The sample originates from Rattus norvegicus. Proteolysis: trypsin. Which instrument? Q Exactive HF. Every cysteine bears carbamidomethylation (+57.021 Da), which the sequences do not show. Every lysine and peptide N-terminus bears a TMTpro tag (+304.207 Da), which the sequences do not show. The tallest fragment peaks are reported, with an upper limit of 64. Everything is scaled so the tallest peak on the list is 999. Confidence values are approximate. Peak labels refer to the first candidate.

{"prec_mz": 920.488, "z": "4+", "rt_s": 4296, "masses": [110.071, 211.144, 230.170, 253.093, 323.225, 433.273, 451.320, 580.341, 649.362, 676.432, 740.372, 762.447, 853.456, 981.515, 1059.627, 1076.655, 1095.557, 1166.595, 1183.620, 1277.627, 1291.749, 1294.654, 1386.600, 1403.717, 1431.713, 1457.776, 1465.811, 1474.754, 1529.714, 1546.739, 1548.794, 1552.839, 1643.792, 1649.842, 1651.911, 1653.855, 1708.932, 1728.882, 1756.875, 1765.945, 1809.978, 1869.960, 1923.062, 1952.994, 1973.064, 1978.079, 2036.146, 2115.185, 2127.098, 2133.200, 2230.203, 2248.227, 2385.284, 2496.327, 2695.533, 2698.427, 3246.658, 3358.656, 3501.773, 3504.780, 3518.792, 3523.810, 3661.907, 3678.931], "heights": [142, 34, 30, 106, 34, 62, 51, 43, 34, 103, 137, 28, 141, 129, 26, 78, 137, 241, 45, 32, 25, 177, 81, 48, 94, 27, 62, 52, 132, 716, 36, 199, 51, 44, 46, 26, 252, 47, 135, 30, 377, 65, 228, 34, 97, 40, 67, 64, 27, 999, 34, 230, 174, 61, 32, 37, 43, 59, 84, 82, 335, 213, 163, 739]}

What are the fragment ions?
| m/z | ion |
|---|---|
| 451.320 | y1 +K |
| 676.432 | y3 +PQ |
| 1076.655 | y6 +PFR |
| 1291.749 | y8 +TN |
| 1465.811 | y10 +SS |
| 1552.839 | y11 +S |
| 1651.911 | y12 +V |
| 1708.932 | y13 +G |
| 1809.978 | y14 +T |
| 1923.062 | y15 +L |
| 2036.146 | y16 +L |
| 2133.200 | y17 +P |
| 2248.227 | y18 +D |
| 2385.284 | y19 +H |
| 2698.427 | y22 +NAQ |
| 3246.658 | y26 |
| 433.273 | b1 +Q |
| 580.341 | b2 +F |
| 740.372 | b3 +C |
| 853.456 | b4 +L |
| 981.515 | b5 +Q |
| 1095.557 | b6 +N |
| 1166.595 | b7 +A |
| 1294.654 | b8 +Q |
| 1431.713 | b9 +H |
| 1546.739 | b10 +D |
| 1643.792 | b11 +P |
| 1756.875 | b12 +L |
| 1869.960 | b13 +L |
| 2127.098 | b16 +TGV |
| 1059.627 | y6-NH3 |
| 2115.185 | y17-H2O |
| 2230.203 | y18-H2O |
| 2496.327 | y20-NH3 |
| 1277.627 | b8-NH3 |
| 1529.714 | b10-NH3 |
| 1952.994 | b14-H2O |
| 1403.717 | a9 |
| 1728.882 | a12 |
| 3678.931 | precursor |
| 211.144 | PL internal |
| 253.093 | HD internal |
| 110.071 | Imm-H |

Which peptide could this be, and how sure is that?
QFCLQNAQHDPLLTGVSSSTNPFRPQK
Assignment confidence: secure, 99%